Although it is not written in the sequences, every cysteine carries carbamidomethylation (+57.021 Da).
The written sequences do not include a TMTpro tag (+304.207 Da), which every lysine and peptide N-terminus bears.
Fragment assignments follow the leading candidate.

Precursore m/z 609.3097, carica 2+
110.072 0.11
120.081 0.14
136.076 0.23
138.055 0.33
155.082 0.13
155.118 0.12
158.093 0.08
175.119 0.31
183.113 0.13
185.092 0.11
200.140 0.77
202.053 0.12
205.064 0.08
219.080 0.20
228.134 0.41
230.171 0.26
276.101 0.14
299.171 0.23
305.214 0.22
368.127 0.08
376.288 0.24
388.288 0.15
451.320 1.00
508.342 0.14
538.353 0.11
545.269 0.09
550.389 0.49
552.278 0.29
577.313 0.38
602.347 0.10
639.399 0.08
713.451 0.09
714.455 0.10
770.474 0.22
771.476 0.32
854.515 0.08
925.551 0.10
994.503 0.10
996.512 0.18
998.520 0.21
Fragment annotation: 120.081 -> imm(F) | 158.093 -> y1-NH3 | 175.119 -> y1 | 305.214 -> cleaved tag | 376.288 -> a1 | 552.278 -> y4 | 577.313 -> parent-CH4SO++ | 602.347 -> b3-CH4SO
Candidate peptides: {"VM[+15.9949]DTFER": "90%"}
Elemental formula: C46[13C]7H85N11[15N]2O17S; Calculated monoisotopic mass: 1216.6083 Da; Precursor error: -2.8 ppm; Share of listed intensity explained: 20%; Bonds covered: 2 of 6; Measured neutral mass: 1216.605 Da

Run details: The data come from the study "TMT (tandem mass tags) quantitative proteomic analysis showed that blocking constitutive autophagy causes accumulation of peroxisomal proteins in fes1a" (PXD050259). Organism: Arabidopsis thaliana. Sample conditions: material: seedlings; medium: MS solid medium. Protein digestion was performed with trypsin. Data were collected with HCD fragmentation on Q Exactive HF.